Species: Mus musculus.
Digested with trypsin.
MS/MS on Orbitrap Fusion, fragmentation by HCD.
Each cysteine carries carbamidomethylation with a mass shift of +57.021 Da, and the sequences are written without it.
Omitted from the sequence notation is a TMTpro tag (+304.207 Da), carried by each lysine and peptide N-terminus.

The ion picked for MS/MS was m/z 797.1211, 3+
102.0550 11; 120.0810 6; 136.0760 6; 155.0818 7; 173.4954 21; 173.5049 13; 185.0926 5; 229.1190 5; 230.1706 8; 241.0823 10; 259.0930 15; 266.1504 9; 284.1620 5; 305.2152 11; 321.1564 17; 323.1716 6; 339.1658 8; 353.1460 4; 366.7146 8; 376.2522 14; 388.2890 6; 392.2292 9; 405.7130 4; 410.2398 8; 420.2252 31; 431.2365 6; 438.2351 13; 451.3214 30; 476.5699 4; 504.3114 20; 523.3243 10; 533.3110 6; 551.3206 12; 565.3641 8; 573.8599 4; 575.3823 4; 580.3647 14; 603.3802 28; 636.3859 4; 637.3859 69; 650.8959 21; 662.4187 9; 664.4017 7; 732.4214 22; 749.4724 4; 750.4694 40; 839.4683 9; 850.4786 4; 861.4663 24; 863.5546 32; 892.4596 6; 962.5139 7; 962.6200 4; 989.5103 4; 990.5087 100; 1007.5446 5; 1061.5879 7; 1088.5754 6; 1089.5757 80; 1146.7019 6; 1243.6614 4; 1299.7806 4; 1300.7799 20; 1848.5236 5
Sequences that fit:
  AQVEEEVPGPSVILGEK: 99%
PTMs: only the fixed ones | Formula: C94[13C]14H179N21[15N]4O34 | Theoretical neutral mass: 2388.3397 Da | Backbone bonds with an ion: 14 of 16 | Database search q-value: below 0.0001 | Measured neutral mass: 2388.341 Da | Stretches of unproven order: P8-G9, P10-S11
Marked peaks: {"102.0550": "immonium E", "155.0818": "int(PG)", "185.0926": "int(PS)", "229.1190": "int(VE)", "241.0823": "int(EE-H2O)", "259.0930": "int(EE)", "266.1504": "int(PSV-H2O)", "284.1620": "int(PSV)", "305.2152": "whole tag", "339.1658": "int(PGPS)", "376.2522": "b1+", "438.2351": "int(PGPSV)", "451.3214": "y1+", "504.3114": "b2+", "551.3206": "int(PGPSVI)", "573.8599": "y8++", "575.3823": "a3+", "580.3647": "y2+", "603.3802": "b3+", "637.3859": "y3+", "650.8959": "y10++", "732.4214": "b4+", "750.4694": "y4+", "861.4663": "b5+", "863.5546": "y5+", "962.5139": "a6+", "962.6200": "y6+", "990.5087": "b6+", "1061.5879": "a7+", "1089.5757": "b7+", "1146.7019": "y8+", "1243.6614": "b9+", "1300.7799": "y10+"}